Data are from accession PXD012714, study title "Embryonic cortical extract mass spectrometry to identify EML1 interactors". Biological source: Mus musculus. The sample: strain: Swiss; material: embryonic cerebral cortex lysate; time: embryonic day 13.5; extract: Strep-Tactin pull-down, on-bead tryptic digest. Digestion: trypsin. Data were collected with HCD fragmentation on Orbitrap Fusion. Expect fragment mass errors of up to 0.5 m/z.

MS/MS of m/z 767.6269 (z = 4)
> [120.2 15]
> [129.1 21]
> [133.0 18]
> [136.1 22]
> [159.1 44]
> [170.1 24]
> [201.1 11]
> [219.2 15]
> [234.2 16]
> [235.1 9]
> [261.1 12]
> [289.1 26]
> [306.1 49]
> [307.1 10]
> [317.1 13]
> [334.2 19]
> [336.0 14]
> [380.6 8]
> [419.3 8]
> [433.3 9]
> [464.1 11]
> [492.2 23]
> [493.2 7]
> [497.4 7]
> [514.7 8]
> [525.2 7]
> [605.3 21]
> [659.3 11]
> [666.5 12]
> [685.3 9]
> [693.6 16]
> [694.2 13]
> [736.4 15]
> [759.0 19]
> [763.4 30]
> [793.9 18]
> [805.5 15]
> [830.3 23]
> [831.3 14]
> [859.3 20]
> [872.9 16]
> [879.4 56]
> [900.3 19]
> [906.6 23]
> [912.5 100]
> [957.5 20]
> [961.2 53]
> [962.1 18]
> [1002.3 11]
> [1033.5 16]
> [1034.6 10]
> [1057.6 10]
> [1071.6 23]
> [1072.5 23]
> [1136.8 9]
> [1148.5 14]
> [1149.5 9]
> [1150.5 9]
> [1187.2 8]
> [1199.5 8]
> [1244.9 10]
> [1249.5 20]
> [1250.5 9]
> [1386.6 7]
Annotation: 912.5 [y24 3+], 879.4 [y23 3+], 961.2 [y25 3+], 306.1 [y2], 159.1 [imm W], 763.4 [precursor-H2O 4+], 289.1 [y2-NH3], 830.3 [y22 3+], 492.2 [y4], 605.3 [y5], 957.5 [y17 2+], 1249.5 [y11], 334.2 [b2], 793.9 [y14 2+], 1033.5 [y9], 1148.5 [y10], 1034.6 [y9 isotope], 1244.9 [y22 2+], 1136.8 [y20 2+], 1250.5 [y11 isotope], 1149.5 [y10 isotope], 433.3 [b3], 1187.2 [y21 2+], 493.2 [y4 isotope], 1386.6 [y12]
Candidates, best first: {"WFVFDTETKDLVTVHTDGNEQLSVMR": 0.99}
Theoretical neutral mass: 3066.4757 Da | Mass error: +0.9 ppm | Organism: Mus musculus | Neutral mass: 3066.478 Da | Residues whose order the peaks leave open: E7-K9, D10-V12, T13-V14, G18-Q21, S23-V24, M25-R26